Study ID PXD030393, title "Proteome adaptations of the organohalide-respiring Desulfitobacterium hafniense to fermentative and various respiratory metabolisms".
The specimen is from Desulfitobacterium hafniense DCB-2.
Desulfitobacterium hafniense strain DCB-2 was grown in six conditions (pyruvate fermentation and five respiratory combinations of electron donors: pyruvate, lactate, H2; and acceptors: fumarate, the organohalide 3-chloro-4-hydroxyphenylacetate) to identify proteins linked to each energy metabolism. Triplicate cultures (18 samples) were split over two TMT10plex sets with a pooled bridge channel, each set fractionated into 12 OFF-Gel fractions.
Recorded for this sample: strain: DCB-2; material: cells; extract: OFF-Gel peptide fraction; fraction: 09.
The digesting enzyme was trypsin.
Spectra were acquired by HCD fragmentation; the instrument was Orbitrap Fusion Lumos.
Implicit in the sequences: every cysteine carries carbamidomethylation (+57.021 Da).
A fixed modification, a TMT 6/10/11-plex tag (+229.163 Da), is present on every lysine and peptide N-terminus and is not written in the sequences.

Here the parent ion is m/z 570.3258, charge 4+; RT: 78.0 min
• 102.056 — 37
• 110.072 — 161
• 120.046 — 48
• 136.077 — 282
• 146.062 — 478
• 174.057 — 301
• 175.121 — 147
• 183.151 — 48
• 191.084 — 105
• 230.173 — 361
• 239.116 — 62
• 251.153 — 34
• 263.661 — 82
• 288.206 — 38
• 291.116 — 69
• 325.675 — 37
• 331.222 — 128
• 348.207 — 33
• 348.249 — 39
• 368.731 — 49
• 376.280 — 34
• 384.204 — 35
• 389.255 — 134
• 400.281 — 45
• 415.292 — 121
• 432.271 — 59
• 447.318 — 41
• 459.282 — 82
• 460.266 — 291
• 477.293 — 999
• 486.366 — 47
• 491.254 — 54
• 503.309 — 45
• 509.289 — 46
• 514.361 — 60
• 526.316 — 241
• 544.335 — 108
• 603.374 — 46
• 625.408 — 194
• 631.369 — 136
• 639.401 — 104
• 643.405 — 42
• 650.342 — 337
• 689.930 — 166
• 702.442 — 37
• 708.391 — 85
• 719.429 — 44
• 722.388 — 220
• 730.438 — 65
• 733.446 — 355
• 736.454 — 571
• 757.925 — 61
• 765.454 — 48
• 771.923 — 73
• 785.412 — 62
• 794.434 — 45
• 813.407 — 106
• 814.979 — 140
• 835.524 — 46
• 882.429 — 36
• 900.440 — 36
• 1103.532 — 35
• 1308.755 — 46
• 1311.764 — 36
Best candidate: TEW[Trp->Kynurenin]YSEGKVPLHTLR - 0.90
Modifications: oxidation to kynurenine on W3
Theoretical neutral mass: 2277.2523 Da
Intensity explained: 63%
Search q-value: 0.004
Source protein: Small ribosomal subunit protein uS3 (rpsC, B8G1X2)
Position in protein: 164-178
Protein's organism: Desulfitobacterium hafniense
Stretches of unproven order: G7-K8
Explained peaks: 102.056 (imm. E); 110.072 (imm. H); 136.077 (imm. Y); 175.121 (y1); 230.173 (intact tag); 239.116 (int HT); 251.153 (int LH); 263.661 (y4(2+)); 288.206 (y2); 331.222 (b1); 348.207 (int PLH); 368.731 (y6(2+)); 389.255 (y3); 415.292 (int GK); 432.271 (a2); 460.266 (b2); 509.289 (y4-NH3); 514.361 (int GKV); 526.316 (y4); 544.335 (int EGK); 625.408 (y9(2+)); 631.369 (int SEGK); 639.401 (y5); 643.405 (int EGKV); 650.342 (b3); 689.930 (y10(2+)); 719.429 (y6-NH3); 722.388 (b8(2+)); 733.446 (y11(2+)); 736.454 (y6); 771.923 (b9(2+)); 785.412 (a4); 813.407 (b4); 814.979 (y12(2+)); 835.524 (y7); 882.429 (b5-H2O); 900.440 (b5)